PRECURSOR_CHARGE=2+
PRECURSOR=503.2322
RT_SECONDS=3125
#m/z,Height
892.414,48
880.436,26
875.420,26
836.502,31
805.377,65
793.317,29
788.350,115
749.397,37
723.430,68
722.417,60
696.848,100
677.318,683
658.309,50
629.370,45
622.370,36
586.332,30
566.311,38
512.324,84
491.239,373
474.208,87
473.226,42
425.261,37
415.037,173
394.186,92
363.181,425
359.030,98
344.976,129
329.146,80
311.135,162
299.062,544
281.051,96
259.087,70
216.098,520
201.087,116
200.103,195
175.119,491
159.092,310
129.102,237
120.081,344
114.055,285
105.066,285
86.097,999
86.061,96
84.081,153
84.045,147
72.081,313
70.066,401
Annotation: 175.119 is y1+, 363.181 is y3+, 491.239 is y4+, 677.318 is y5+, 805.377 is y6+, 892.414 is y7+, 114.055 is b1+, 201.087 is b2+, 329.146 is b3+, 473.226 is y4-H2O+, 474.208 is y4-NH3+, 788.350 is y6-NH3+, 311.135 is b3-H2O+, 86.061 is a1+, 84.045 is Imm-Q-NH3, 159.092 is Imm-W
Shortlist:
1. [Acetyl]-ASQWQGMR	99%
PTMs: acetylation on the N-terminus
Mass error: +0.0 ppm
Intensity explained: 40%
Source protein: Protein PIMREG (Pimreg, Q8BFY7)
Taxon: Mus musculus

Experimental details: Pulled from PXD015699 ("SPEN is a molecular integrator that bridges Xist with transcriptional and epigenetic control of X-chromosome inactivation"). The sample is from Mus musculus. The sample: material: nuclear extract; extract: GFP-trap immunoprecipitate. Proteins were proteolysed with trypsin. Instrument: Q Exactive HF-X, HCD.